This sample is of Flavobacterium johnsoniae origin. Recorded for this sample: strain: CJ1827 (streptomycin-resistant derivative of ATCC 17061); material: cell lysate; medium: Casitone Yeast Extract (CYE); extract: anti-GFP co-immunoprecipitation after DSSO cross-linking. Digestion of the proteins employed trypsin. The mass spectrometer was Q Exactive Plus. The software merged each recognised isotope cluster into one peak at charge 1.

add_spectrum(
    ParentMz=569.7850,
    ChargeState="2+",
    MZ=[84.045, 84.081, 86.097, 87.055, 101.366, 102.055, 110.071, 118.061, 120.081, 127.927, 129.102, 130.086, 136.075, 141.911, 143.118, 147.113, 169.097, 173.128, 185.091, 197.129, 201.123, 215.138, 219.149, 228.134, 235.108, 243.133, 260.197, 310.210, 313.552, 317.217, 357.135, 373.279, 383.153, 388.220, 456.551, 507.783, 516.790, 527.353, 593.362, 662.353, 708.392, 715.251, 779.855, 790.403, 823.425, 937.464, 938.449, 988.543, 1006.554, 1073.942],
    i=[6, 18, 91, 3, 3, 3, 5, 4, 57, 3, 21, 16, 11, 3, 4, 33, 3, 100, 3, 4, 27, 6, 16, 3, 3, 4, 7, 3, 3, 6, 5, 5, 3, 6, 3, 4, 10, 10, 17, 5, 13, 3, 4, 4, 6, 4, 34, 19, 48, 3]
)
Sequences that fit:
1) SLDDN[Deamidated]FSVIK | very high
Monoisotopic mass: 1137.5554 Da; Bonds covered: 6 of 9; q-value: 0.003; Stretches of unproven order: S1-L2, F6-V8
Fragment annotation: 173.128 -> a2 | 86.097 -> imm. L/I | 120.081 -> imm. F | 938.449 -> y8 | 147.113 -> y1 | 201.123 -> b2 | 129.102 -> y1-H2O | 84.081 -> imm. K-NH3 | 593.362 -> y5 | 130.086 -> y1-NH3 | 708.392 -> y6 | 260.197 -> y2 | 823.425 -> y7 | 235.108 -> internal-FS